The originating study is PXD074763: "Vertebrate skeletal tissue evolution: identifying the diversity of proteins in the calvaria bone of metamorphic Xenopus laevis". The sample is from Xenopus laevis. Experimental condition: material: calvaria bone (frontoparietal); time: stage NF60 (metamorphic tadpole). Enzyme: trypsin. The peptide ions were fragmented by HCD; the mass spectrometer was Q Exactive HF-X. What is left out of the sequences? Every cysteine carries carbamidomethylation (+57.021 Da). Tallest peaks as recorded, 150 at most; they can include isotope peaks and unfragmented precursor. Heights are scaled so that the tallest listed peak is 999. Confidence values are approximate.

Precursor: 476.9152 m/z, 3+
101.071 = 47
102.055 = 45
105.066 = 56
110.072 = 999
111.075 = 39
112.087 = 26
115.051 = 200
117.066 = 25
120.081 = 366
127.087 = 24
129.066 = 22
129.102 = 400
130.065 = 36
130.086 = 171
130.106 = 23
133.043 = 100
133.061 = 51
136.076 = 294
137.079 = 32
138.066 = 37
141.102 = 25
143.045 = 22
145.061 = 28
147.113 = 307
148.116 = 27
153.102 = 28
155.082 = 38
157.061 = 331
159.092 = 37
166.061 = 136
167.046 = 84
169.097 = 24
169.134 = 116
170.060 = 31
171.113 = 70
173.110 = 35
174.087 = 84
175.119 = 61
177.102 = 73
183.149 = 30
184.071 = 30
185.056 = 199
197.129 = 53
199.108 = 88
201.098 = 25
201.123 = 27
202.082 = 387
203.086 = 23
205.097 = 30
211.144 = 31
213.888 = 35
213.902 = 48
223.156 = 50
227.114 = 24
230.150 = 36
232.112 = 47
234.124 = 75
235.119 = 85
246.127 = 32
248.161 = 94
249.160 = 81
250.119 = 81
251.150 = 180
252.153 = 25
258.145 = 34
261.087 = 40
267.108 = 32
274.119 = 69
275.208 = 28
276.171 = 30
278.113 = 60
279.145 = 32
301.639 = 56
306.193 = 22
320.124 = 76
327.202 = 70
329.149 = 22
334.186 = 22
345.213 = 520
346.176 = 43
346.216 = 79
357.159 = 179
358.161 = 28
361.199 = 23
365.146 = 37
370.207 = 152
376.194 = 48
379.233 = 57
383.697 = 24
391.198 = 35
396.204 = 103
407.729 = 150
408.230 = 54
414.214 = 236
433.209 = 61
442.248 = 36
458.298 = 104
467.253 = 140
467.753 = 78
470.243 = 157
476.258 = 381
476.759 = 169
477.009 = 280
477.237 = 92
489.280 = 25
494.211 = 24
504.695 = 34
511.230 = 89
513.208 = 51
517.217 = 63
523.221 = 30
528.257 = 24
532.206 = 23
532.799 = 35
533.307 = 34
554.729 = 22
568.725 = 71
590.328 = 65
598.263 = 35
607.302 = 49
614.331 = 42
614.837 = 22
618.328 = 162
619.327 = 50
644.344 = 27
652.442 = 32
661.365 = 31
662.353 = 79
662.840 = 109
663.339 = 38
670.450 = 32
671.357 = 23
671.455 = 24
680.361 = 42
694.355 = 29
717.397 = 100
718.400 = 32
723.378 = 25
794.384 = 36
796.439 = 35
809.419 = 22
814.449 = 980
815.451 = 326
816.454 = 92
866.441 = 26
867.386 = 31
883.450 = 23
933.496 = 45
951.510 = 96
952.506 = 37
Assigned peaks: {"110.072": "imm. H", "111.075": "imm. H+i", "129.102": "y1-18", "130.086": "y1-17", "130.106": "y1-18+i", "133.043": "imm. C(cam)", "136.076": "imm. Y", "137.079": "imm. Y+i", "147.113": "y1", "148.116": "y1+i", "169.134": "internal PV-28", "171.113": "internal PT-28", "173.110": "y3^2", "174.087": "a2", "183.149": "internal LP-28", "184.071": "b2-18", "185.056": "b2-17", "197.129": "internal PV", "199.108": "internal PT", "202.082": "b2", "203.086": "b2+i", "211.144": "internal LP", "223.156": "internal IH-28", "230.150": "y2-18", "235.119": "internal HP", "248.161": "y2", "250.119": "internal NY-28", "251.150": "internal IH", "252.153": "internal IH+i", "278.113": "internal NY", "327.202": "y3-18", "334.186": "internal HPV", "345.213": "y3", "346.216": "y3+i", "357.159": "internal PVC", "358.161": "internal PVC+i", "365.146": "b3", "391.198": "internal NYI", "407.729": "y7^2", "408.230": "y7^2+i", "414.214": "internal YIH", "458.298": "y4", "467.253": "y8-18^2", "467.753": "y8-18^2+i", "470.243": "internal PVCL", "528.257": "internal NYIH", "532.799": "y9^2", "598.263": "b5-17", "614.331": "y10^2", "614.837": "y10^2+i", "618.328": "y5", "619.327": "y5+i", "662.353": "y11-18^2", "662.840": "y11-17^2", "663.339": "y11-17^2+i", "671.357": "y11^2", "717.397": "y6", "718.400": "y6+i", "794.384": "b7-17", "796.439": "y7-18", "814.449": "y7", "815.451": "y7+i", "816.454": "y7+2i", "933.496": "y8-18", "951.510": "y8", "952.506": "y8+i"}
Putative peptide: SNYIHPVCLPTK
Probability: 99%
Error: +0.5 ppm
Precursor neutral mass: 1427.724 Da